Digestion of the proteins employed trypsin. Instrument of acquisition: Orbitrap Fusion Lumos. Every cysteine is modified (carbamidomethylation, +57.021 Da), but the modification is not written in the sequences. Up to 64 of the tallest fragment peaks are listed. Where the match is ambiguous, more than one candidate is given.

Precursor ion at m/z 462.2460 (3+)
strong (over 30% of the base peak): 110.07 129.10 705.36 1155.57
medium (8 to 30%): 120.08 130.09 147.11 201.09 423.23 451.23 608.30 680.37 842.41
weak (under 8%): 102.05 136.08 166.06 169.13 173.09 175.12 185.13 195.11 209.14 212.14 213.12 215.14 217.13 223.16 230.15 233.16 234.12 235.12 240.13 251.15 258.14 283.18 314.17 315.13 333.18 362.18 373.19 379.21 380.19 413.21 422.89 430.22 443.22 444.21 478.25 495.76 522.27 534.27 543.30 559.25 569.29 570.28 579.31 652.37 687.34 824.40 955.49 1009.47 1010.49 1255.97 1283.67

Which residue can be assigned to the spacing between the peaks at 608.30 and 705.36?
Between the peaks lies a gap of 97.06, matching proline (P), for which the residue mass is 97.05.

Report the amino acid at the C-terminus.
That is lysine (K).

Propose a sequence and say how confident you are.
TKAEIHPFQGEK
Probability correct: 99%

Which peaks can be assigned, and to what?
m/z 147.11: y1
m/z 333.18: y3
m/z 608.30: y5
m/z 705.36: y6
m/z 842.41: y7
m/z 955.49: y8
m/z 478.25: y8^2
m/z 362.18: y9^3
m/z 1155.57: y10
m/z 1283.67: y11
m/z 230.15: b2
m/z 430.22: b4
m/z 543.30: b5
m/z 680.37: b6
m/z 129.10: y1-H2O
m/z 130.09: y1-NH3
m/z 258.14: y2-H2O
m/z 443.22: y4-H2O
m/z 444.21: y4-NH3
m/z 687.34: y6-H2O
m/z 824.40: y7-H2O
m/z 569.29: y10-H2O^2
m/z 212.14: b2-H2O
m/z 213.12: b2-NH3
m/z 283.18: b3-H2O
m/z 413.21: b4-NH3
m/z 652.37: a6
m/z 173.09: int(AE-CO)
m/z 201.09: int(AE)
m/z 223.16: int(IH-CO)
m/z 235.12: int(HP)
m/z 251.15: int(IH)
m/z 314.17: int(AEI)
m/z 315.13: int(QGE)
m/z 373.19: int(PFQ)
m/z 380.19: int(EIH)
m/z 451.23: int(AEIH)
m/z 559.25: int(PFQGE)
m/z 102.05: Imm-E
m/z 110.07: Imm-H
m/z 120.08: Imm-F